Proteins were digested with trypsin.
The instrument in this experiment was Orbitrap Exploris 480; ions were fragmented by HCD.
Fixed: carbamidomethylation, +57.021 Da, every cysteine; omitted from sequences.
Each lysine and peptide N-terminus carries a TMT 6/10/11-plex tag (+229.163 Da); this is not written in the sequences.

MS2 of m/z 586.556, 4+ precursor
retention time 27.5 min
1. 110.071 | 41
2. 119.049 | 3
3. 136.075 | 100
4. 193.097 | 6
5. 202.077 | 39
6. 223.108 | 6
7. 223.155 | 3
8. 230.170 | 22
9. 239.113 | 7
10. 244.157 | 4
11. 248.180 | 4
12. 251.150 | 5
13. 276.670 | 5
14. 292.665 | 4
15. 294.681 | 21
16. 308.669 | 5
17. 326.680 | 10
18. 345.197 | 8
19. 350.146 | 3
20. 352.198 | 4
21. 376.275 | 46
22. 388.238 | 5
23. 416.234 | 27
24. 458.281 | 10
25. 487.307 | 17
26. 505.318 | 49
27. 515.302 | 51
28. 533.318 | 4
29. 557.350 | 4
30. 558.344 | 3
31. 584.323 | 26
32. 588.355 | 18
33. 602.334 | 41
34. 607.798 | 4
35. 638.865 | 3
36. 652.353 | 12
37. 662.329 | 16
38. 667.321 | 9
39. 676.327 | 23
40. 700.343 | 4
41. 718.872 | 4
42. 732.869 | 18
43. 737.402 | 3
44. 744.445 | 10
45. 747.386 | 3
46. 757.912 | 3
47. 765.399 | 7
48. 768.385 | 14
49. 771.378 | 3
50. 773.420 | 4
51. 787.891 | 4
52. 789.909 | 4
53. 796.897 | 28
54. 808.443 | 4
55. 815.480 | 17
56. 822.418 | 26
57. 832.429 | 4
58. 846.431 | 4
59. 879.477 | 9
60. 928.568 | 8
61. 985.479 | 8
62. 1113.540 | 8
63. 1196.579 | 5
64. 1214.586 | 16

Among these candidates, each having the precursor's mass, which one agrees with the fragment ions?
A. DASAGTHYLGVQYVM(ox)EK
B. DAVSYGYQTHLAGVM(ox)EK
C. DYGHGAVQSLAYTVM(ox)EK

B
Matching b and y ions: 8 for A, 21 for B and 7 for C.

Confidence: 99%
Ions assigned: 376.275 (y1), 505.318 (y2), 652.353 (y3), 326.680 (y3²⁺), 808.443 (y5), 879.477 (y6), 789.909 (y12²⁺), 345.197 (b1), 416.234 (b2), 515.302 (b3), 602.334 (b4), 765.399 (b5), 822.418 (b6), 985.479 (b7), 1113.540 (b8), 1214.586 (b9), 676.327 (b10²⁺), 732.869 (b11²⁺), 768.385 (b12²⁺), 796.897 (b13²⁺), 846.431 (b14²⁺), 244.157 (y2-H2O²⁺), 588.355 (y3-CH4SO), 294.681 (y3-CH4SO²⁺), 744.445 (y5-CH4SO), 815.480 (y6-CH4SO), 928.568 (y7-CH4SO), 757.912 (y12-CH4SO²⁺), 584.323 (b4-H2O), 747.386 (b5-H2O), 1196.579 (b9-H2O), 667.321 (b10-H2O²⁺), 787.891 (b13-H2O²⁺), 388.238 (a2), 487.307 (a3), 737.402 (a5), 223.155 (internal HL-CO), 239.113 (internal TH), 251.150 (internal HL), 352.198 (internal THL), 110.071 (immonium H), 136.075 (immonium Y), 230.170 (intact tag)